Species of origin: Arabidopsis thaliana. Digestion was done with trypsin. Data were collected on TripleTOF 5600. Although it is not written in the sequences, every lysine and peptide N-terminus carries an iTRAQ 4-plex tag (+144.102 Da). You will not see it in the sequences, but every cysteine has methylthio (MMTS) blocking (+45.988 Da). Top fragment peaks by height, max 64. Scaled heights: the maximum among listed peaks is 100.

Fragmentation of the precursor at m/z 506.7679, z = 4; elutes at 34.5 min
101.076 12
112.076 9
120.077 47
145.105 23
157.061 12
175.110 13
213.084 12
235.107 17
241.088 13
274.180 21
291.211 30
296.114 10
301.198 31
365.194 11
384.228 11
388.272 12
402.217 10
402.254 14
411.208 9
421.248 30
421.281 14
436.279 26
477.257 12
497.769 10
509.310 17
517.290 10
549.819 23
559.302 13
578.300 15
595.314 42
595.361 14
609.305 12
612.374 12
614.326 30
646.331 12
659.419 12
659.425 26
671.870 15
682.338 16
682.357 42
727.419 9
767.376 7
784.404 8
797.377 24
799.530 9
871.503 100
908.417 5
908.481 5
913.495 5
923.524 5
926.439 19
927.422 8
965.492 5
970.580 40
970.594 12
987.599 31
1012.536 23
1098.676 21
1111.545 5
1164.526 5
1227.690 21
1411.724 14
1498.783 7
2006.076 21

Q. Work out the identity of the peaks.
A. {"b5": 871.503, "y5": 595.314, "y6": 682.357, "b6": 970.580, "internal KEPD": 614.326, "y3": 421.248, "b3": 659.425, "y7": 797.377, "b7^2": 549.819, "b8": 1227.690, "y8": 926.439, "b9^2": 671.870, "y5-17": 578.300, "b10-18": 1411.724, "b11-18": 1498.783, "y8-18": 908.417}

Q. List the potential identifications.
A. IKEPDVQEDSSSFVR [0.99]

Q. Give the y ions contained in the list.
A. y3, y5, y6, y7 and y8.

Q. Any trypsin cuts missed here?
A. The missed-cleavage count is 1, with no cut after K2.

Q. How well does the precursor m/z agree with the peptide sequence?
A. Calc. m/z 506.7689, error -2.0 ppm.